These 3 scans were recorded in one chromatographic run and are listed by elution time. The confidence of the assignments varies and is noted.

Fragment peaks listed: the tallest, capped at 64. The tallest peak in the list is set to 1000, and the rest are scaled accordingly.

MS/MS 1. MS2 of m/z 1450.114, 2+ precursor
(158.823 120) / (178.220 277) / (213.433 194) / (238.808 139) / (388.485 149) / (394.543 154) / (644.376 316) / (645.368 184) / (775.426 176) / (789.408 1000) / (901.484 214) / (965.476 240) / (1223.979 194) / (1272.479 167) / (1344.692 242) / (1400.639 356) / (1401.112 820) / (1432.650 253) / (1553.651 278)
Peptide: no peptide assigned
Observed mass: 2898.213 Da

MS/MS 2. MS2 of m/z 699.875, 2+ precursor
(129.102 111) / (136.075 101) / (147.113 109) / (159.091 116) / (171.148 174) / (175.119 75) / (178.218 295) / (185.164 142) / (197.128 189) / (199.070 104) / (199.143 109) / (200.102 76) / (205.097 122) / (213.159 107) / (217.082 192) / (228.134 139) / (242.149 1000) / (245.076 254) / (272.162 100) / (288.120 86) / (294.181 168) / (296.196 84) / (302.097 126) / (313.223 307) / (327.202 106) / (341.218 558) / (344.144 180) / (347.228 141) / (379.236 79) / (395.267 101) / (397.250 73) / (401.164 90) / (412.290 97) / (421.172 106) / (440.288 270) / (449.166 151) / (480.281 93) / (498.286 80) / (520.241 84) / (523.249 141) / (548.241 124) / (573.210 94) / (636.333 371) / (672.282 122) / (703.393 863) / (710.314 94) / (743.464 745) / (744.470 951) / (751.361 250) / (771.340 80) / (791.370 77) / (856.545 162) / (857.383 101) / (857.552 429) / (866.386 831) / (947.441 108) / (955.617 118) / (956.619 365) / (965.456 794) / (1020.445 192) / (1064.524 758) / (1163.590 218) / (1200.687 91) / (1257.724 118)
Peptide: unidentified
Observed mass: 1397.735 Da

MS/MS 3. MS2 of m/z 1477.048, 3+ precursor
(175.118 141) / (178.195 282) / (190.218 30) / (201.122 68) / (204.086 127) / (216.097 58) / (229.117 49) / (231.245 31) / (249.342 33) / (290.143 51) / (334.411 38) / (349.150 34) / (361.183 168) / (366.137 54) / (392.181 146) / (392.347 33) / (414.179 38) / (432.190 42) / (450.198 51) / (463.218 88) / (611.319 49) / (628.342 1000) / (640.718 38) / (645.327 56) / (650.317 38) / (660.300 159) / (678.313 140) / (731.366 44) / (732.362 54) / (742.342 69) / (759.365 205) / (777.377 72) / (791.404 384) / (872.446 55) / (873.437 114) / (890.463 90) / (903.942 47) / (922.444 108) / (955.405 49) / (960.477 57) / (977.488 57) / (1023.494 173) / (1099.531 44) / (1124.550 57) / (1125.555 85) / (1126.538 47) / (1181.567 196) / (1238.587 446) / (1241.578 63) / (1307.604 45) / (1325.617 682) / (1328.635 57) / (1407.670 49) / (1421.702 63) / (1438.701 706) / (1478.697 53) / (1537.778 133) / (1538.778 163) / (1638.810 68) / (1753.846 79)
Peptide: unknown
Observed mass: 4428.122 Da

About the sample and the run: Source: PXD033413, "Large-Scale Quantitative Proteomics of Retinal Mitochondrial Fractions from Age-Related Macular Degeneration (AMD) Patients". Source species: Homo sapiens. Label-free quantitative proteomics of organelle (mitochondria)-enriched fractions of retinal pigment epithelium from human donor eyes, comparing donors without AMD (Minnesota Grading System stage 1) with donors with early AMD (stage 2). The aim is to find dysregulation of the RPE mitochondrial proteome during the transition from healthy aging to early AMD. The sample: material: retinal pigment epithelium, organelle-enriched fraction; clinical group: early AMD (Minnesota Grading System stage 2). The enzyme used for digestion was trypsin. The mass spectrometer was Orbitrap Fusion Lumos.